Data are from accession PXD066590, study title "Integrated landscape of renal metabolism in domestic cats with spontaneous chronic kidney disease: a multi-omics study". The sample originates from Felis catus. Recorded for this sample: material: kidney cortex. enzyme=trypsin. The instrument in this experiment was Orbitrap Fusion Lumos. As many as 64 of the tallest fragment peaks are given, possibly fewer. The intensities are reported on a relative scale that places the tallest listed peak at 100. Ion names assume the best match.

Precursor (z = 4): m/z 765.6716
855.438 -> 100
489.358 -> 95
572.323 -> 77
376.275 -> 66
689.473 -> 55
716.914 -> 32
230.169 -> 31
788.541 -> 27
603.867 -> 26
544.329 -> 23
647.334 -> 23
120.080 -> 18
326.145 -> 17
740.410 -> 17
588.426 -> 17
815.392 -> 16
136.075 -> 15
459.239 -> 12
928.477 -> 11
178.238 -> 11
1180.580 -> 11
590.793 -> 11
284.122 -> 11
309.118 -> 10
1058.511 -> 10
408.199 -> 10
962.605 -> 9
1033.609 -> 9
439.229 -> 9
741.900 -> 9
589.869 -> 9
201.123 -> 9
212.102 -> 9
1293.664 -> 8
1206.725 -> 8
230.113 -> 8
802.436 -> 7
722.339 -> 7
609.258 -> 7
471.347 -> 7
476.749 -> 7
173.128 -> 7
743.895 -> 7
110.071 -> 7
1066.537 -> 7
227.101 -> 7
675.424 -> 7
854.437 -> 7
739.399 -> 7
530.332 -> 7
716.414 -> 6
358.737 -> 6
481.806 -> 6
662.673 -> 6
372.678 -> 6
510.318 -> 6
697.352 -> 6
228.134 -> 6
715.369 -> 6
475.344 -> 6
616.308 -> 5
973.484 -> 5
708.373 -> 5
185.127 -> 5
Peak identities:
376.275  y1
489.358  y2
588.426  y3
689.473  y4
788.541  y5
459.239  b3
572.323  b4
740.410  b6
855.438  b7
1066.537  b9
1180.580  b10
1293.664  b11
471.347  y2-H2O
544.329  a4
173.128  internal-LS-CO
185.127  internal-AI
201.123  internal-LS
212.102  internal-PN
228.134  internal-NI
230.113  internal-TGA
284.122  internal-PAD
326.145  internal-PNN
439.229  internal-PNNI
609.258  internal-PADPNN
136.075  immonium Y
230.169  cleaved tag
ID: [TMT6plex]-DGGIPADPNNIYLSTGASDAIVTVLK[TMT6plex], probability 0.90
Chemical formula: C130[13C]8H225N31[15N]2O44 | Monoisotopic mass: 3058.6592 Da | Precursor mass error: -0.6 ppm | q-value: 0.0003 | Source protein: alanine transaminase (GPT, A0ABI7VSH9) | Organism: Felis catus